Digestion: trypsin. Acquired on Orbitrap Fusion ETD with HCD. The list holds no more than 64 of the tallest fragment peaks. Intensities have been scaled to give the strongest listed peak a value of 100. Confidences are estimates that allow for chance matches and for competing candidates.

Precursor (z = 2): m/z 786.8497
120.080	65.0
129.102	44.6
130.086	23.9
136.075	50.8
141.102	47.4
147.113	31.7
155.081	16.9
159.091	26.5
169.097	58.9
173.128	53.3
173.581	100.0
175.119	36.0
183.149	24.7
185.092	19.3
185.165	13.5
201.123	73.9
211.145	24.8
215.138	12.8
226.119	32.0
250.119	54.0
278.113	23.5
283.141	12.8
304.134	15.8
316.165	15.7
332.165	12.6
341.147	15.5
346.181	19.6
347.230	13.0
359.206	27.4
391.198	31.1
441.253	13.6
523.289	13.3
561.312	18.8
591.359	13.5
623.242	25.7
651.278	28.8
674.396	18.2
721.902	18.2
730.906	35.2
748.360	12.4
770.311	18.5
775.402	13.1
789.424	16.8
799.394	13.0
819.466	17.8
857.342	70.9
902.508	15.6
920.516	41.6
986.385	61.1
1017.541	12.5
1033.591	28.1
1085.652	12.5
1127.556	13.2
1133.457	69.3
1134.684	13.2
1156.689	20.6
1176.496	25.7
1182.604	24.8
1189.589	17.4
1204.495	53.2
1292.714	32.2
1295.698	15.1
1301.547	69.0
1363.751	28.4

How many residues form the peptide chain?
Number of residues: 14.

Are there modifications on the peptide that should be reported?
Yes. Modification list: methylthio (MMTS) blocking on C10.

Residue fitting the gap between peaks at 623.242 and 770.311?
The spacing comes out at 147.069. That corresponds to phenylalanine (F), residue mass 147.068.

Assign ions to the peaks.
175.119 -> y1+ +R; 346.181 -> y3+ +GN; 623.242 -> y5+ +C[Methylthio]Q; 770.311 -> y6+ +F; 857.342 -> y7+ +S; 986.385 -> y8+ +E; 1133.457 -> y9+ +F; 1204.495 -> y10+ +A; 1301.547 -> y11+ +P; 651.278 -> y11++; 201.123 -> b2+ +SL; 173.128 -> a2+; 316.165 -> internal PAF; 120.080 -> immonium F

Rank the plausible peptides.
SLAPAFESFC[Methylthio]QGNR 99%
Probably co-isolated: IPAGTTLTLDMLTVK/2 at m/z 787.45, with 147.113 -> y1+; 211.145 -> b2+; 347.230 -> y3+; 591.359 -> y5+; 819.466 -> y7+; 920.516 -> y8+; 1292.714 -> y12+; 1363.751 -> y13+